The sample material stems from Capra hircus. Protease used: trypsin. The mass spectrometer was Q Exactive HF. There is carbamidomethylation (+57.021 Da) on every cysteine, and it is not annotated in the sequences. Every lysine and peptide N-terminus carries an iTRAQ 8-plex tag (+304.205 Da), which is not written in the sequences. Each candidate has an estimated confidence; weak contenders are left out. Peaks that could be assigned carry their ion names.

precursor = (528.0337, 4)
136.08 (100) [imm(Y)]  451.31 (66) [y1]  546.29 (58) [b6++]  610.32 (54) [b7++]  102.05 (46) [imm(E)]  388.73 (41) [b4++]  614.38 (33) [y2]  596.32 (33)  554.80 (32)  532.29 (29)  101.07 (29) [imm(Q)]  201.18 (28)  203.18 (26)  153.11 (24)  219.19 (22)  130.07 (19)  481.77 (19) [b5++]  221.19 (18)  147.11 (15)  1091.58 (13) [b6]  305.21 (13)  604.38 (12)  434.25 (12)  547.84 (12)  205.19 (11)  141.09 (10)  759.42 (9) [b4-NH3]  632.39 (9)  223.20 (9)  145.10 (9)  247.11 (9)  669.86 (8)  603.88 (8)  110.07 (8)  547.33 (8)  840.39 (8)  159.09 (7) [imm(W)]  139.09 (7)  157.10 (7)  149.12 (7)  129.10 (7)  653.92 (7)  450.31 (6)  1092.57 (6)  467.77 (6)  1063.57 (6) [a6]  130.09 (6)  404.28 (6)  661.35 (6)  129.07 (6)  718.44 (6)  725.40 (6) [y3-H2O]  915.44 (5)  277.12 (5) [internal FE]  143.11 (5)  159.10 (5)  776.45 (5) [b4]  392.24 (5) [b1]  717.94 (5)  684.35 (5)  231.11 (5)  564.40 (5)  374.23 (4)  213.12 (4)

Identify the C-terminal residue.
Lysine [K].

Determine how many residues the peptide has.
Number of residues: 11.

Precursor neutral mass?
Mass (neutral) 2108.106 Da, computed as (m/z − 1.00728) × 4.

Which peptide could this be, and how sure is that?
{"SLRDWEQFEYK": 0.99}

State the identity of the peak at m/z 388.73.
At m/z 388.73: b4++, corresponding to the first 4 residues (SLRD), charge 2+.

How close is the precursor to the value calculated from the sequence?
Error -4.5 ppm vs. calculated m/z 528.0361.

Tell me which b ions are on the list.
b1, b4, b5, b6 and b7.

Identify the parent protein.
Nuclear mitotic apparatus protein 1 (NUMA1, A0A452DV52), residues 112 to 122 (not unique: other genes encoding it, 4).